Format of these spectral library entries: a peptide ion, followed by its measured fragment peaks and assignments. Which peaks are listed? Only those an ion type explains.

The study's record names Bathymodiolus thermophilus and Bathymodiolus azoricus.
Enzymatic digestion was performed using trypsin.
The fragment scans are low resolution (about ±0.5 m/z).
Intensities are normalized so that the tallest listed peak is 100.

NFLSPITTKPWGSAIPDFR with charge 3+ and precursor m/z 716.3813
234.14	3	a_2
262.16	6	b_2
322.26	8	y_2
375.41	9	b_3
376.34	2	b_3 13C
445.30	3	b_4-NH3
462.30	10	b_4
463.26	3	b_4 13C
534.26	9	y_4
535.32	3	y_4 13C
573.35	5	y_10++
647.47	2	y_5
738.39	4	y_13++
794.85	2	y_14++
807.60	10	b_15++
843.72	100	y_15++
887.18	76	y_16++
904.66	2	b_17-H2O++
913.72	5	b_17++
934.59	3	y_17-H2O++
943.76	66	y_17++
1002.68	2	b_9
Confidence in the match: very high, 99%

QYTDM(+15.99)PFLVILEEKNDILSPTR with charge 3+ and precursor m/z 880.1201
373.44	2	y_3
460.40	7	y_4
490.29	7	b_4-H2O
522.48	4	y_9++
573.44	5	y_5
638.30	8	b_5-NH3
639.37	3	b_5-NH3 13C
686.52	5	y_6
708.22	4	y_12++
764.74	11	y_13++
783.38	10	y_20+++ or y_7-H2O
814.21	8	y_14++
862.77	9	b_14++
915.64	8	y_8
916.69	3	y_8 13C
992.85	100	y_17++
1043.69	3	y_9
1066.38	28	y_18++
1123.86	11	y_19++
1174.33	26	y_20++
1206.72	3	b_10-H2O
1577.84	2	b_13-H2O
Confidence in the match: very high, 99%

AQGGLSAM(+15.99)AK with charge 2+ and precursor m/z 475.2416
183.12	8	b_2-NH3
200.15	17	b_2
240.23	3	b_3-NH3
257.19	4	b_3
314.37	3	b_4
365.39	9	y_3
410.39	6	b_5-NH3
427.41	7	b_5
436.40	11	y_4
466.01	42	parent-H2O++
514.32	4	b_6
523.37	27	y_5
524.28	8	y_5 13C
585.49	7	b_7
636.41	5	y_6
637.41	3	y_6 13C
693.46	14	y_7
750.45	100	y_8
751.49	29	y_8 13C
Confidence in the match: very high, 99%